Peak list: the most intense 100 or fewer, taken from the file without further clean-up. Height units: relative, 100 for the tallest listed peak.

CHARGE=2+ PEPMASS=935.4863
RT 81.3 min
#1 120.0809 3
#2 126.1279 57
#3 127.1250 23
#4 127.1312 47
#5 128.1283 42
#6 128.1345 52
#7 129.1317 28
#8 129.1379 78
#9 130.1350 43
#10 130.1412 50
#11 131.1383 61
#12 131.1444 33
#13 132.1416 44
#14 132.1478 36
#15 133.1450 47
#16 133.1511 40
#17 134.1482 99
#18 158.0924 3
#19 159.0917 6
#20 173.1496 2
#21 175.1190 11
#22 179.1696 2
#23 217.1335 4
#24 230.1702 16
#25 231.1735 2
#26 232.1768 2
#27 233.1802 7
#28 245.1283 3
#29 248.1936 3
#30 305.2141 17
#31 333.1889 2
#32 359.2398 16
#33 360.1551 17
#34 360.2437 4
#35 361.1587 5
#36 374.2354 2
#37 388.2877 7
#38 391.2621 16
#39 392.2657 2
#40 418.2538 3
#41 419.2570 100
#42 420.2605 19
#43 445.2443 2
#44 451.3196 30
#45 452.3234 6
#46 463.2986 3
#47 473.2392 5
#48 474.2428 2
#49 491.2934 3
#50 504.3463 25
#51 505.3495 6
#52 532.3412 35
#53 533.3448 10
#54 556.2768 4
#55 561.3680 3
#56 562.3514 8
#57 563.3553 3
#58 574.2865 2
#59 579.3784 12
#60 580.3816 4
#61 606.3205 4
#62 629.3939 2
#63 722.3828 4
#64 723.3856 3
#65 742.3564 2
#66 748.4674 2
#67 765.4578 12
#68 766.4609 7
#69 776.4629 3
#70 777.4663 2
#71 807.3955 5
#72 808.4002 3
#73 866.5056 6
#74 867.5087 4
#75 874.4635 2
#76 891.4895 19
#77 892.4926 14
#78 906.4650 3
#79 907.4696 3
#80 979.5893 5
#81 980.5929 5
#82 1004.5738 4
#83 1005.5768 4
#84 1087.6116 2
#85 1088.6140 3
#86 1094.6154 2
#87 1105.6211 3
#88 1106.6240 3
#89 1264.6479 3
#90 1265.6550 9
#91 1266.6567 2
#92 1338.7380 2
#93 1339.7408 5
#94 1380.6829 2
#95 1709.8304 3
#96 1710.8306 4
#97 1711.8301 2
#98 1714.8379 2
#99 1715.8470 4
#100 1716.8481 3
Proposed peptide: [TMTpro]-WDSNVIETFDIAR, 90%
Modifications: a TMTpro tag on the N-terminus | Elemental formula: C78[13C]7H129N19[15N]2O26 | Calculated monoisotopic mass: 1868.9593 Da | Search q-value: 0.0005 | Measured neutral mass: 1868.958 Da | Residues the ladder does not order: S3-N4, I6-E7, T8-D10, I11-A12
Explained peaks: 120.0809 Imm-F, 126.1279 reporter ion, 127.1250 reporter ion, 127.1312 reporter ion, 128.1283 reporter ion, 128.1345 reporter ion, 129.1317 reporter ion, 129.1379 reporter ion, 130.1350 reporter ion, 130.1412 reporter ion, 131.1383 reporter ion, 131.1444 reporter ion, 132.1416 reporter ion, 132.1478 reporter ion, 133.1450 reporter ion, 133.1511 reporter ion, 134.1482 reporter ion, 158.0924 y1-17, 159.0917 Imm-W, 175.1190 y1, 305.2141 cleaved tag, 359.2398 y3, 360.2437 y3 isotope, 463.2986 a1, 491.2934 b1, 606.3205 b2, 722.3828 y6, 723.3856 y6 isotope, 807.3955 b4, 808.4002 b4 isotope, 906.4650 b5, 907.4696 b5 isotope, 1264.6479 y11
Another precursor seems to contribute: [TMTpro]-NLPFDLTWQK[TMTpro], charge 2, m/z 935.54; its peaks: 451.3196 y1, 532.3412 b2, 579.3784 y2, 629.3939 b3, 765.4578 y3, 776.4629 b4, 866.5056 y4, 891.4895 b5, 979.5893 y5, 1004.5738 b6, 1094.6154 y6, 1105.6211 b7, 1338.7380 y8

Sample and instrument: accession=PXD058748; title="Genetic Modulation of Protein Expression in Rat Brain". The sample material stems from Rattus norvegicus. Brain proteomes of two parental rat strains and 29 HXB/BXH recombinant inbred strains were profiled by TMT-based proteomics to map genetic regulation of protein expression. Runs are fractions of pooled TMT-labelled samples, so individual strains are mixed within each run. The sample: material: whole brain. Enzyme: trypsin. Which instrument and fragmentation? Orbitrap Fusion and HCD.